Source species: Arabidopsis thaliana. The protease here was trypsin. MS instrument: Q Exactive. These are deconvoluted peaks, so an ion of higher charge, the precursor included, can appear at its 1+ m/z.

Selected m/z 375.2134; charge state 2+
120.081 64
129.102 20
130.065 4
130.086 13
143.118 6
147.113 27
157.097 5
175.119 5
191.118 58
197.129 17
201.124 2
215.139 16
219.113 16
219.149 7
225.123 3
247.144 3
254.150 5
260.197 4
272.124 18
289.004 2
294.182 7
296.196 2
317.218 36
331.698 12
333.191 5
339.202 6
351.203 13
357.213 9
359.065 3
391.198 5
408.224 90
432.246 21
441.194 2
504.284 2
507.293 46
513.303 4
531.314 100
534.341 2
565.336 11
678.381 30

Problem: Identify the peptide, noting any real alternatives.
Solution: AFVDGIK (prob. 98%)

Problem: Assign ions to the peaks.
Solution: 120.081: F immonium, 129.102: y1-H2O, 130.086: y1-NH3, 147.113: y1, 191.118: a2, 219.113: b2, 219.149: int. FV-CO, 247.144: int. FV, 260.197: y2, 272.124: int. VDG, 317.218: y3, 432.246: y4, 513.303: y5-H2O, 531.314: y5, 678.381: y6

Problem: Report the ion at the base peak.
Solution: Peak at m/z 531.314, assigned y5: the last 5 residues (VDGIK), charge 1+.

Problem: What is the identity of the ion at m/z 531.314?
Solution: The peak at m/z 531.314 is y5: the last 5 residues (VDGIK), charge 1+.

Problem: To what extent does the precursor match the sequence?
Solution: That is an error of +0.4 ppm, since the calculated m/z is 375.2132.

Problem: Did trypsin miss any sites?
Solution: No missed sites.